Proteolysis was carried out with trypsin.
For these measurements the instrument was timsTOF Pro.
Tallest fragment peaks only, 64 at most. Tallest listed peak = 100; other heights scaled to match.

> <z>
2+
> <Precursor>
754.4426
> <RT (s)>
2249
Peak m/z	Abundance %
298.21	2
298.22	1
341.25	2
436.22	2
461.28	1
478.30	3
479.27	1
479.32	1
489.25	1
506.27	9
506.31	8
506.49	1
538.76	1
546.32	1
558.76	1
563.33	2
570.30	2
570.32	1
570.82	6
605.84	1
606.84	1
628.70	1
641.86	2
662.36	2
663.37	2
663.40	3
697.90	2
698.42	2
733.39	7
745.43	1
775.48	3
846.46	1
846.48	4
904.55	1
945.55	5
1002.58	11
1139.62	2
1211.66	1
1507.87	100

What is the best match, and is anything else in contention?
ILAAHGVIAGVPFSR
Assignment confidence: very high

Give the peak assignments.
[(506.27, "y4"), (662.36, "y6"), (733.39, "y7"), (846.48, "y8"), (945.55, "y9"), (1002.58, "y10"), (1139.62, "y11"), (570.32, "y11 2+"), (605.84, "y12 2+"), (697.90, "y14 2+"), (298.21, "b3"), (506.31, "b5"), (563.33, "b6"), (775.48, "b8"), (489.25, "y4-NH3"), (745.43, "precursor-H2O 2+"), (1507.87, "precursor")]